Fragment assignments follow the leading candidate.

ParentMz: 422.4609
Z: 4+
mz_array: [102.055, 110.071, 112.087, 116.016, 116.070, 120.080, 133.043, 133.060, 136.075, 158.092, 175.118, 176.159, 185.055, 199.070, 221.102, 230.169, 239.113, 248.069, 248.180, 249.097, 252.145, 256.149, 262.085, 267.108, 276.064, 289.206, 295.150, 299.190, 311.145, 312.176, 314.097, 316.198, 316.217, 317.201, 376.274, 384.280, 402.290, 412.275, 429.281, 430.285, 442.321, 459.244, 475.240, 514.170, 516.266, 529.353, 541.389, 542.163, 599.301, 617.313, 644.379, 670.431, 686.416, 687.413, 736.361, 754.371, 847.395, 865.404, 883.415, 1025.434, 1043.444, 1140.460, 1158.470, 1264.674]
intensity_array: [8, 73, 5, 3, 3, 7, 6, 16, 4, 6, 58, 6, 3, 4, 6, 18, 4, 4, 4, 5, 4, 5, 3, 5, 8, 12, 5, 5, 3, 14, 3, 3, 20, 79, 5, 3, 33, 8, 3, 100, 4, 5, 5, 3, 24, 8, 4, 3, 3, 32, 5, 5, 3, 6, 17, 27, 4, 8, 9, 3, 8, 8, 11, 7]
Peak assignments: 102.055 = immonium E, 110.071 = immonium H, 112.087 = immonium R-NH3, 120.080 = immonium F, 133.043 = immonium C(cam), 158.092 = y1-NH3, 175.118 = y1, 221.102 = internal HT-H2O, 230.169 = cleaved tag, 239.113 = internal HT, 248.069 = internal DC(+57.02)-CO, 249.097 = internal EH-H2O, 267.108 = internal EH, 276.064 = internal DC(+57.02), 289.206 = a1, 295.150 = y2-NH3, 312.176 = y2, 317.201 = b1, 402.290 = a2, 412.275 = b2-H2O, 430.285 = b2, 459.244 = y3, 516.266 = y4, 529.353 = b3, 542.163 = internal DC(+57.02)EH, 599.301 = y5-H2O, 617.313 = y5, 644.379 = b4, 736.361 = y6-H2O, 754.371 = y6, 865.404 = y7-H2O, 883.415 = y7, 1025.434 = y8-H2O, 1043.444 = y8, 1140.460 = y9-H2O, 1158.470 = y9
Matches:
- (+229.16)-SLVDC(+57.02)EHTGFHR: 99%
Formula: C69[13C]4H112N21[15N]O22S
Monoisotopic mass: 1685.8147 Da
Precursor error: -0.1 ppm
Bond coverage: 11 of 11
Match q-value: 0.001
Source protein: SRCR domain-containing protein (NEMVEDRAFT_v1g208577, A7S8W0)
Species: Nematostella vectensis
Observed mass: 1685.814 Da
Order not shown by the fragments: none

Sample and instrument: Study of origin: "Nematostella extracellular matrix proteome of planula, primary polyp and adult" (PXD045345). The biological material was derived from Nematostella vectensis. Conditions of this sample: material: decellularized mesoglea (extracellular matrix). The proteins were cleaved with trypsin. The data come from Q Exactive.